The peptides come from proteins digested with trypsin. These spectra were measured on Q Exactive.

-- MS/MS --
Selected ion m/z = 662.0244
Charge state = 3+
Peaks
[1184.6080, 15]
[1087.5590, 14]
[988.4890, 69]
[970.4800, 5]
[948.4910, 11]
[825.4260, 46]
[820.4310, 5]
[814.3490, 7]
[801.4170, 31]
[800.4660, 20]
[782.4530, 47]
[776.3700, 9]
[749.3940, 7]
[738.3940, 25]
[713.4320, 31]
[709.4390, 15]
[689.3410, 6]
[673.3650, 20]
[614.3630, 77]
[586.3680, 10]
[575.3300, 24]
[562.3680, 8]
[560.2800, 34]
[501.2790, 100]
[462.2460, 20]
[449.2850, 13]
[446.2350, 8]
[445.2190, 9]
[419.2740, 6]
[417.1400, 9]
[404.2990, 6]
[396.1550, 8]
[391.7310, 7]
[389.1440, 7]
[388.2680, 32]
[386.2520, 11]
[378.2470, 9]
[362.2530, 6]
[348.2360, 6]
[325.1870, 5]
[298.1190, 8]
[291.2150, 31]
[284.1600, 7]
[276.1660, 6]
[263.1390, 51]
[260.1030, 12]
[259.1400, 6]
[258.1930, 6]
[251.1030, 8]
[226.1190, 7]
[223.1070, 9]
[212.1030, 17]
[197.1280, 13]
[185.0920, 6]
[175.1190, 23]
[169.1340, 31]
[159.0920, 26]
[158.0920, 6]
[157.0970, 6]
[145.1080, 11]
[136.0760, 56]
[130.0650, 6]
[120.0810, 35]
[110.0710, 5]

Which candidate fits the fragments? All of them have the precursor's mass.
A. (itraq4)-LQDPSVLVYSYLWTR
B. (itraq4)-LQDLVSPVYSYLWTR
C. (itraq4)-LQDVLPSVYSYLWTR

Answer: B, (itraq4)-LQDLVSPVYSYLWTR.

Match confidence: 0.99
Fragment annotation: 175.1190 [y1] | 276.1660 [y2] | 462.2460 [y3] | 575.3300 [y4] | 738.3940 [y5] | 825.4260 [y6] | 988.4890 [y7] | 1087.5590 [y8] | 1184.6080 [y9] | 258.1930 [b1] | 386.2520 [b2] | 501.2790 [b3] | 614.3630 [b4] | 713.4320 [b5] | 800.4660 [b6] | 158.0920 [y1-NH3] | 259.1400 [y2-NH3] | 445.2190 [y3-NH3] | 970.4800 [y7-H2O] | 782.4530 [b6-H2O] | 586.3680 [a4] | 157.0970 [internal SP-CO] | 169.1340 [internal PV-CO] | 185.0920 [internal SP] | 197.1280 [internal PV] | 223.1070 [internal YS-CO] | 251.1030 [internal YS] | 263.1390 [internal VY] | 284.1600 [internal VSP] | 136.0760 [imm Y] | 159.0920 [imm W] | 145.1080 [intact tag]